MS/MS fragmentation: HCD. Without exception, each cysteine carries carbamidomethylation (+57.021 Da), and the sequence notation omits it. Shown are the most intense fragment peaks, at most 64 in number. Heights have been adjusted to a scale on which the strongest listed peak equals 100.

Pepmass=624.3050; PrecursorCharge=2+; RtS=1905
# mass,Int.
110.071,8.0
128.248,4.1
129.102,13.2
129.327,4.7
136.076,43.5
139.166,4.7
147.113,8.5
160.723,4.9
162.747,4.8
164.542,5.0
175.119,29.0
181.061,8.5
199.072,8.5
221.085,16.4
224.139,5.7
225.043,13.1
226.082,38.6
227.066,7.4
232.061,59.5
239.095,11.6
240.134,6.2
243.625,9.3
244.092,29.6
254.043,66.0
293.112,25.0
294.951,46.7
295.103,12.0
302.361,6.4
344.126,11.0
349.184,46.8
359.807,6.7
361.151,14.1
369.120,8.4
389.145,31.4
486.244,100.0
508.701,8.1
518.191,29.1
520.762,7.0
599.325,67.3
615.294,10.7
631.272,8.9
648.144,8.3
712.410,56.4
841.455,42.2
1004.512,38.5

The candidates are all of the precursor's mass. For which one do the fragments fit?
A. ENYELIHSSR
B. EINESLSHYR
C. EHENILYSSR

A - ENYELIHSSR.

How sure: 99%
Fragment matches:
| m/z | ion |
|---|---|
| 486.244 | y4 |
| 599.325 | y5 |
| 712.410 | y6 |
| 349.184 | y3 |
| 136.076 | Y immonium |
| 841.455 | y7 |
| 226.082 | b2-H2O |
| 1004.512 | y8 |
| 389.145 | b3-H2O |
| 244.092 | b2 |
| 518.191 | b4-H2O |
| 175.119 | y1 |
| 293.112 | int(YE) |
| 615.294 | parent-H2O(2+) |
| 631.272 | b5-H2O |
| 110.071 | H immonium |
| 227.066 | b2-NH3 |